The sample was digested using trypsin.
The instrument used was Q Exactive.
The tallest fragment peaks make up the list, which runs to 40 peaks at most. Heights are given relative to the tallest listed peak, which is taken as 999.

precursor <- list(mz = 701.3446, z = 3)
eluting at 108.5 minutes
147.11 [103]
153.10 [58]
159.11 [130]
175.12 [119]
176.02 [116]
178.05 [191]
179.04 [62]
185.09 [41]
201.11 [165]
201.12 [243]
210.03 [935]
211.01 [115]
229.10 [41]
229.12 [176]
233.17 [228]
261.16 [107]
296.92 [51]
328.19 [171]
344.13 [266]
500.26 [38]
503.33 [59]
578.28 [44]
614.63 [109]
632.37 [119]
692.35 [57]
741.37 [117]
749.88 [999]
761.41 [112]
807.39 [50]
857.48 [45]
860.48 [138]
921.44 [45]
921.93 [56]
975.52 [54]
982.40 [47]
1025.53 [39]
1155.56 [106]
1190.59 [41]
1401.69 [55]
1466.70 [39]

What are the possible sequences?
LFPMDPPNNTDVEESIKR (confidence 0.99)

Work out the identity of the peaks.
y1 at 175.12 | y4 at 503.33 | y5 at 632.37 | y6 at 761.41 | y7 at 860.48 | y8 at 975.52 | y10 at 1190.59 | y12 at 1401.69 | y13++ at 749.88 | y14++ at 807.39 | y16++ at 921.44 | b2 at 261.16 | y12-H2O++ at 692.35 | y13-NH3++ at 741.37 | a2 at 233.17 | internal-PM-CO at 201.11 | internal-SI at 201.12 | internal-PM at 229.10 | internal-VE at 229.12 | internal-PMD at 344.13

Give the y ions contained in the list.
y1, y4, y5, y6, y7, y8, y10, y12, y13, y14 and y16.